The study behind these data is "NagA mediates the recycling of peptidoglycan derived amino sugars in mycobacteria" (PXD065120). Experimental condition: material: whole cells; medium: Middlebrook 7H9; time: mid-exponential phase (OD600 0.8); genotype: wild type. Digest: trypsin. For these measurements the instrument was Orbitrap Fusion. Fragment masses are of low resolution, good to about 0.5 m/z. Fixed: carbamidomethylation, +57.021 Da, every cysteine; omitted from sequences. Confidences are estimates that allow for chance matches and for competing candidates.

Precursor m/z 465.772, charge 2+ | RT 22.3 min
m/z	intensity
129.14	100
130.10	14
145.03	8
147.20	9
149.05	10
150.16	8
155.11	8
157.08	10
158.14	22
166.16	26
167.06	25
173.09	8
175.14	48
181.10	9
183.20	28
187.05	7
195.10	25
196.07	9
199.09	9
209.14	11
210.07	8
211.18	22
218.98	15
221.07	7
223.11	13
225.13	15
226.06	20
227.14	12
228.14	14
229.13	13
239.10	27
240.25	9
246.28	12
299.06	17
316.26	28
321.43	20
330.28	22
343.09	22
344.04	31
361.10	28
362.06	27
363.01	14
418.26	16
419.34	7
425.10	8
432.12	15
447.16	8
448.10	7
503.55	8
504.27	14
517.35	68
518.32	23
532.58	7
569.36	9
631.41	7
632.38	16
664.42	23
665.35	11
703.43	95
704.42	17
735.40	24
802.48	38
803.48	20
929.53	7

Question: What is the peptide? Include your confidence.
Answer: KVADALSAR (prob. 99%)

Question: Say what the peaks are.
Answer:
ion	m/z
y(1)	175.14
y(2)	246.28
y(5)	517.35
y(6)	632.38
y(7)	703.43
y(8)	802.48
y(1)-H2O	157.08
y(1)-NH3	158.14
b(2)-NH3	211.18
b(2) or y(2)-H2O	228.14
y(5)+i	518.32
y(7)+i	704.42
y(8)+i	803.48